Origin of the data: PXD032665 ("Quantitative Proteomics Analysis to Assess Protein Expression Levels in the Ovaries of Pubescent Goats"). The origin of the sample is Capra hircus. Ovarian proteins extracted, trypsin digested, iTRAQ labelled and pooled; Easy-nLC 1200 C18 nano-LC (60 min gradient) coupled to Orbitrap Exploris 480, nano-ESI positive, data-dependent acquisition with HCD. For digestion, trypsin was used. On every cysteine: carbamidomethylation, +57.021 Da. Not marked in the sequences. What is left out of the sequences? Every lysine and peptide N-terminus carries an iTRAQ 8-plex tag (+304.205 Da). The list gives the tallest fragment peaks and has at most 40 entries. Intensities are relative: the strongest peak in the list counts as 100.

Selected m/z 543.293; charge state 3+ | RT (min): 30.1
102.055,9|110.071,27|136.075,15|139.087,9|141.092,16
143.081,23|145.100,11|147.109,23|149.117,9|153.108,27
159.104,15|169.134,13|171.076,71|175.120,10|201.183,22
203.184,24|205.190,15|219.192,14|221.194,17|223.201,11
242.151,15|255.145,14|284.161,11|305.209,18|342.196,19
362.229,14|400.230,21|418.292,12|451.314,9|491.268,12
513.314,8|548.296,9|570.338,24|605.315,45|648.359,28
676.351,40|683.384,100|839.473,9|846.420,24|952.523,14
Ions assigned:
- y1 +R, 175.12
- y4 +AGP, 400.23
- y5 +I, 513.31
- y6 +G, 570.34
- y7 +P(ox), 683.38
- y7^2, 342.20
- y9 +GV, 839.47
- y10 +P(ox), 952.52
- b1 +G, 362.23
- b2 +E, 491.27
- b3 +G, 548.30
- b4 +G, 605.32
- b5 +A, 676.35
- b7 +P(ox)G, 846.42
- y2-NH3, 255.15
- a5, 648.36
- internal-P(ox)G-CO, 143.08
- internal-P(ox)G, 171.08
- internal-GIA, 242.15
- internal-P(ox)GI, 284.16
- imm. E, 102.06
Best match: GEGGAP(ox)GVP(ox)GIAGPR
Conf.: 90%
Molecular formula: C62[13C]7H114N21[15N]O23 | Theoretical neutral mass: 1626.8632 Da | Explained intensity: 63% | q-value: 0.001 | Neutral mass: 1626.857 Da | Residues the ladder does not order: A12-P14